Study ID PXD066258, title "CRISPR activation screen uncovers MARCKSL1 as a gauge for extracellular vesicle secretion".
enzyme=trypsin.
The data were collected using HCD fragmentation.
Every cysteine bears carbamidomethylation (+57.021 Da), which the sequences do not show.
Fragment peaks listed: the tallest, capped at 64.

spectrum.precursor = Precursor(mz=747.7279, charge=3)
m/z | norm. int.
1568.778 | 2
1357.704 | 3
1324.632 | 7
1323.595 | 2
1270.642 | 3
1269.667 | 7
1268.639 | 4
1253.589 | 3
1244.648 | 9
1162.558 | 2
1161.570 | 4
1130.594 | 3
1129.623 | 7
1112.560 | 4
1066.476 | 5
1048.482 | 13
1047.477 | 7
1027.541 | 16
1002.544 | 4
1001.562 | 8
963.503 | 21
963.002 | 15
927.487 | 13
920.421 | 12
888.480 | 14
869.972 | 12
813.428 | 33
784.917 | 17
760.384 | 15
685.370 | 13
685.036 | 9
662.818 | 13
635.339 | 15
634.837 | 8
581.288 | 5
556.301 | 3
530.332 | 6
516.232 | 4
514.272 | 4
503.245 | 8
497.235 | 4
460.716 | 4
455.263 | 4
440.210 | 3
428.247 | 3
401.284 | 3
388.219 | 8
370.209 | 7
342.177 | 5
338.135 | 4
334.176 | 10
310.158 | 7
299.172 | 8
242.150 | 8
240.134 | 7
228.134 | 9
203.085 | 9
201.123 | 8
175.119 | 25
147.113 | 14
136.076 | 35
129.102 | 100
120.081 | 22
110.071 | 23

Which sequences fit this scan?
STKADIGPNLDQLKDDEILR
Match confidence: secure

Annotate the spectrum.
{"175.119": "y1", "401.284": "y3", "530.332": "y4", "760.384": "y6", "888.480": "y7", "1001.562": "y8", "1129.623": "y9", "1244.648": "y10", "784.917": "y13 2+", "813.428": "y14 2+", "869.972": "y15 2+", "927.487": "y16 2+", "963.002": "y17 2+", "685.036": "y18 3+", "388.219": "b4", "503.245": "b5", "1112.560": "b11", "299.172": "b3-H2O", "370.209": "b4-H2O", "428.247": "int(KADI)", "685.370": "y18 3+ iso1", "963.503": "y17 2+ iso1"}